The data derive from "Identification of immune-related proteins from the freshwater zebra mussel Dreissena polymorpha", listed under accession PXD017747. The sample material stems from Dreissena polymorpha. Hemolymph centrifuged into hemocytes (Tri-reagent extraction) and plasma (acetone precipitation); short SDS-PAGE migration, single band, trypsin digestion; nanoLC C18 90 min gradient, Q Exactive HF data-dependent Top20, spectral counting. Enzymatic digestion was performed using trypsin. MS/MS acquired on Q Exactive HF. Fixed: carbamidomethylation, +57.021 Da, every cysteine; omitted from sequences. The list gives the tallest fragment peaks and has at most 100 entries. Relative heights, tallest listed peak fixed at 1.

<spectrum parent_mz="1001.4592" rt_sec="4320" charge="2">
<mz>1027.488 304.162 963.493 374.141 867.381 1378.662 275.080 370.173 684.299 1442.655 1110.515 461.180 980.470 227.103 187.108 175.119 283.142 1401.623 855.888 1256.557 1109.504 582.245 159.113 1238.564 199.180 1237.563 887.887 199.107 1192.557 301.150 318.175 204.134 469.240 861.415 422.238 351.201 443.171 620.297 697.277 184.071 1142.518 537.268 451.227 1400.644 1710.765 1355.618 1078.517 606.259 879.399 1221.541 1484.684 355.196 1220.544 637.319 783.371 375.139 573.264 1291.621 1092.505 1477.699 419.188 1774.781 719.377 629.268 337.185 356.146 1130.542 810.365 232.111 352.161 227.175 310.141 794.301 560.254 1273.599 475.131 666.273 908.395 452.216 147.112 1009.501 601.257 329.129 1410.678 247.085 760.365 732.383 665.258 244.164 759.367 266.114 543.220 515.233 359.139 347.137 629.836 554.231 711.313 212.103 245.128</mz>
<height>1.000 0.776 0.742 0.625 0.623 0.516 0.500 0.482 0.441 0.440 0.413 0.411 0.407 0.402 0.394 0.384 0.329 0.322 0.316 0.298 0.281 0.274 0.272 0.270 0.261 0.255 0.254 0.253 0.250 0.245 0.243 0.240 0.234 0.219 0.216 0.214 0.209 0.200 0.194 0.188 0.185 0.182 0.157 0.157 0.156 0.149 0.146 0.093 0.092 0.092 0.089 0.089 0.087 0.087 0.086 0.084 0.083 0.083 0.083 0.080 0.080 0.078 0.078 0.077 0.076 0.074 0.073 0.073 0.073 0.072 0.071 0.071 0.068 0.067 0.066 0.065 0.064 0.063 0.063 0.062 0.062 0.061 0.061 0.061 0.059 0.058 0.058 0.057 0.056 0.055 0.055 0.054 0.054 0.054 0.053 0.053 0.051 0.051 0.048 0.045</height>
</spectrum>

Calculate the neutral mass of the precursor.
It is 2000.904 Da, since (m/z − 1.00728) × 2 gives that value.

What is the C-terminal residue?
Lysine, i.e. K.

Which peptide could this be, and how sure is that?
SVNCVSVNDPFVM(ox)DAFGK (high)

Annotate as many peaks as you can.
1027.488 is y9, 963.493 is y9-CH4SO, 1378.662 is y13-CH4SO, 684.299 is y6, 1442.655 is y13, 461.180 is b4, 187.108 is b2, 283.142 is b3-H2O, 1256.557 is y11, 159.113 is a2, 1192.557 is y11-CH4SO, 301.150 is b3, 204.134 is y2, 422.238 is y4, 351.201 is y3, 443.171 is b4-H2O, 620.297 is y6-CH4SO, 1142.518 is y10, 537.268 is y5, 1355.618 is y12, 1078.517 is y10-CH4SO, 606.259 is int. PFVM(ox)D, 783.371 is y7, 1291.621 is y12-CH4SO, 629.268 is b6-H2O, 560.254 is b5, 908.395 is y16++, 147.112 is y1, 329.129 is int. CVS-H2O, 543.220 is b5-NH3, 347.137 is int. CVS

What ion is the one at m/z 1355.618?
The peak at m/z 1355.618 belongs to y12, i.e. the last 12 residues (VNDPFVMDAFGK), charge 1+.